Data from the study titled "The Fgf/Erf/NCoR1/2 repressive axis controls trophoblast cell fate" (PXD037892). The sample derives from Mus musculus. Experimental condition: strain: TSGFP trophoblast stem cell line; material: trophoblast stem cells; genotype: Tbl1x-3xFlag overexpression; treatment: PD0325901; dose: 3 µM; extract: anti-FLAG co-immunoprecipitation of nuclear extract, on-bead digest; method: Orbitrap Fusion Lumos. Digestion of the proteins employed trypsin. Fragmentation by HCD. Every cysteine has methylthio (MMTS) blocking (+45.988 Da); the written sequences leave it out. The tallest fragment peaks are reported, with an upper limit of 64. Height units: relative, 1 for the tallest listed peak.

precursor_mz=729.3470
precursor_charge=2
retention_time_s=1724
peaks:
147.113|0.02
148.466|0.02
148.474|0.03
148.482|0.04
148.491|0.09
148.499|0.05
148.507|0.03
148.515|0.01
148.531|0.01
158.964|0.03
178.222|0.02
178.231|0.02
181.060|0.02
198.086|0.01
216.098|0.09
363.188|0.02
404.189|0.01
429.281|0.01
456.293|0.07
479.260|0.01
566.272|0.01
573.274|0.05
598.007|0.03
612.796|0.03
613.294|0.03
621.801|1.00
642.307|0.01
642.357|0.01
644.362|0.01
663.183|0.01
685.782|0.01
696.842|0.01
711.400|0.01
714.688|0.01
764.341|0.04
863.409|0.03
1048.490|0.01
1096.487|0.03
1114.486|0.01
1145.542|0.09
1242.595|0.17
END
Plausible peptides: {"SQPPGQVGSQESEK": 0.99}
Modifications: none
Calculated mass: 1456.6794 Da
Precursor mass error: +0.0 ppm
From protein: Nucleolar pre-ribosomal-associated protein 1 (Urb1, Q571H0)
Residues: 1895-1908
Organism: Mus musculus
Assigned peaks:
- y1 +K, 147.11
- y3 +SE, 363.19
- y7, 764.34
- y8 +V, 863.41
- y10 +GQ, 1048.49
- y11 +P, 1145.54
- y11++, 573.27
- y12 +P, 1242.60
- y12++, 621.80
- b2 +SQ, 216.10
- y12-H2O++, 612.80
- y12-NH3++, 613.29
- b2-H2O, 198.09
- int. PPGQV, 479.26